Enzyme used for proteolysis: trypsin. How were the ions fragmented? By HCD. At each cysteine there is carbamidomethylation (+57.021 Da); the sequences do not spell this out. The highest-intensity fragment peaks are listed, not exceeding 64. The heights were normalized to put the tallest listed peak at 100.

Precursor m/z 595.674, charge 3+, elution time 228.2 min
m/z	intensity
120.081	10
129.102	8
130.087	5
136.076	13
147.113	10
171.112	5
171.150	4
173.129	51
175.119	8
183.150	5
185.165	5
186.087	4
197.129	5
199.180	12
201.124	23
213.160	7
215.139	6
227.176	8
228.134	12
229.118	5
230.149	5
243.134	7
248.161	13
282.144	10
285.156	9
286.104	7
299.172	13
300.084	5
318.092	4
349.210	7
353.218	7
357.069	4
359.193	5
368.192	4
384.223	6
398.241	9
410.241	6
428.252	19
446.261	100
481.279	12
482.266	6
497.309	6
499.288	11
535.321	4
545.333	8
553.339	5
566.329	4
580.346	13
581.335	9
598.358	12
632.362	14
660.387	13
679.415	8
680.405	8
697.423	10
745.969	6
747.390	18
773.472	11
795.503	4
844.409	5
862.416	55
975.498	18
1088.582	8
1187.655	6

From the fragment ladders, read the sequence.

Converting the precursor at m/z 595.674 (3+) to neutral mass gives 1784.000 Da.

y ions: C-terminus first, starting mass water plus a proton (19.018):
y1 147.113: +128.095 = K
y2 248.161: +101.048 = T
y3 349.210: +101.049 = T
y4 446.261: +97.051 = P
y5 545.333: +99.072 = V
y6 632.362: +87.029 = S
y7 747.390: +115.028 = D
y8 862.416: +115.026 = D
y9 975.498: +113.082 = L/I
y10 1088.582: +113.084 = L/I
y11 1187.655: +99.073 = V
Remaining mass between the last y ion and MH+: 597.35 = a stretch of undetermined residues

b-ion series, N-terminus onward, starting at 1.007 (a proton):
b2 201.124: +200.117 = perhaps L/I + S, or T + V (order unknown)
b4 428.252: +227.128 = perhaps A + R, or L/I + N, or Q + V (order unknown)
b5 499.288: +71.036 = A
b6 598.358: +99.070 = V
b7 697.423: +99.065 = V

Putting the steps together: (200.117 Da)(227.128 Da)AVVLLDDSVPTTK. This is not a full sequence. I and L are not distinguished.

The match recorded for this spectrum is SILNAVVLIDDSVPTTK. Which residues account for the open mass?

The gap of 200.117 is SI, calculated 200.116.
The gap of 227.128 is LN, calculated 227.127.
Its calculated mass is 1783.993 Da, and the precursor gives 1784.000.

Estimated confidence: very strong, 99%
Interpreted peaks: 147.11: y1 | 248.16: y2 | 349.21: y3 | 446.26: y4 | 545.33: y5 | 632.36: y6 | 747.39: y7 | 862.42: y8 | 975.50: y9 | 1088.58: y10 | 1187.66: y11 | 201.12: b2 | 428.25: b4 | 499.29: b5 | 598.36: b6 | 697.42: b7 | 129.10: y1-18 | 130.09: y1-17 | 230.15: y2-18 | 844.41: y8-18 | 410.24: b4-18 | 481.28: b5-18 | 482.27: b5-17 | 580.35: b6-18 | 581.34: b6-17 | 679.42: b7-18 | 680.41: b7-17 | 173.13: a2 | 171.11: int. AV | 185.17: int. VL-28 | 186.09: int. NA | 197.13: int. VP | 199.18: int. IL-28 | 213.16: int. VL | 227.18: int. IL | 228.13: int. LN | 229.12: int. ID | 285.16: int. NAV | 299.17: int. LNA | 300.08: int. DDS-18 | 318.09: int. DDS | 384.22: int. NAVV | 398.24: int. LNAV